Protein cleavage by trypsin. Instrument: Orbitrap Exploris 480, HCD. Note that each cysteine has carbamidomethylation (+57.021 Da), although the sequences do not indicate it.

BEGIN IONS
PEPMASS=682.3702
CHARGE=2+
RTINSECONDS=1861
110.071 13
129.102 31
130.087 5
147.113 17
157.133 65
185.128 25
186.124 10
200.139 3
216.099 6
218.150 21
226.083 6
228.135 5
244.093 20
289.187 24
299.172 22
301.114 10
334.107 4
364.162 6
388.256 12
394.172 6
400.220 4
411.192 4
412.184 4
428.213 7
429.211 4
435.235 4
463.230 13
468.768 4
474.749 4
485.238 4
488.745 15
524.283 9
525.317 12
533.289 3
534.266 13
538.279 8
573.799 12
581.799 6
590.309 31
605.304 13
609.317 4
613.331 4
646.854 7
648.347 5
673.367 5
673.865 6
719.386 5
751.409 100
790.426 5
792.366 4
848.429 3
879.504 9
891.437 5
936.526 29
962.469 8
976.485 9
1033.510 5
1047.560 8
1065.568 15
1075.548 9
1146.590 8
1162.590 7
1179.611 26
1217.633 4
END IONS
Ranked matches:
1. AINEGKPEHVAAK 99%
Modifications: none; Molecular formula: C59H98N18O19; Calculated monoisotopic mass: 1362.7256 Da; Precursor mass error: +0.2 ppm; Cleavages seen: 11 of 12; Observed mass: 1362.726 Da
Peak annotations: [(147.113, "y1"), (218.150, "y2"), (289.187, "y3"), (388.256, "y4"), (525.317, "y5"), (751.409, "y7"), (879.504, "y8"), (936.526, "y9"), (468.768, "y9²⁺"), (1065.568, "y10"), (533.289, "y10²⁺"), (1179.611, "y11"), (590.309, "y11²⁺"), (646.854, "y12²⁺"), (185.128, "b2"), (299.172, "b3"), (428.213, "b4"), (485.238, "b5"), (613.331, "b6"), (976.485, "b9"), (488.745, "b9²⁺"), (1075.548, "b10"), (538.279, "b10²⁺"), (1146.590, "b11"), (573.799, "b11²⁺"), (1217.633, "b12"), (609.317, "b12²⁺"), (129.102, "y1-H2O"), (130.087, "y1-NH3"), (200.139, "y2-H2O"), (1047.560, "y10-H2O"), (524.283, "y10-H2O²⁺"), (1162.590, "y11-NH3"), (581.799, "y11-NH3²⁺"), (411.192, "b4-NH3"), (157.133, "a2"), (400.220, "a4"), (673.367, "parent-H2O²⁺"), (186.124, "int. GK"), (216.099, "int. NE-CO"), (226.083, "int. NE-H2O"), (228.135, "int. IN"), (244.093, "int. NE"), (301.114, "int. NEG"), (364.162, "int. PEH"), (429.211, "int. NEGK"), (463.230, "int. PEHV"), (534.266, "int. PEHVA"), (605.304, "int. PEHVAA"), (110.071, "imm(H)"), (673.865, "parent-H2O²⁺ M+1")]